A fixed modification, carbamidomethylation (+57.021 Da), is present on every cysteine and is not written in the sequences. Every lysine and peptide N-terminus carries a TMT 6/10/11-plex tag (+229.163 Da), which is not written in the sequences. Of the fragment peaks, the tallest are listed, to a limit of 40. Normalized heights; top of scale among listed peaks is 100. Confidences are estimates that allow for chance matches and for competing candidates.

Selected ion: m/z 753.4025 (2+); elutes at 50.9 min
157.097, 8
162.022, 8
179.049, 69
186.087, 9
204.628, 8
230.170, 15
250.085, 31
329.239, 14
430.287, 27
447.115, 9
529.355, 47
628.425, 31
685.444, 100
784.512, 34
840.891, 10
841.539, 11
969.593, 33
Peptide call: VTVVGVGQVGMAC
P(correct): 0.99
Modified residues: only the fixed ones; Calculated mass: 1504.7945 Da; Share of listed intensity explained: 93%; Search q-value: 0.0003; From protein: L-lactate dehydrogenase B-B chain (ldhbb, Q6DGK2); Taxon: Danio rerio
What each peak is:
internal-VG 157.097
y1 179.049
internal-GQ 186.087
whole tag 230.170
y2 250.085
b1 329.239
b2 430.287
b3 529.355
b4 628.425
b5 685.444
b6 784.512
b7 841.539
b8 969.593

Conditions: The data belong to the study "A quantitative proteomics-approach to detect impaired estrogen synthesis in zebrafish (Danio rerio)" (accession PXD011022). Sample organism: Danio rerio. The sample: material: liver; time: 21 days exposure. Proteins were proteolysed with trypsin. Mass spectrometer: Q Exactive.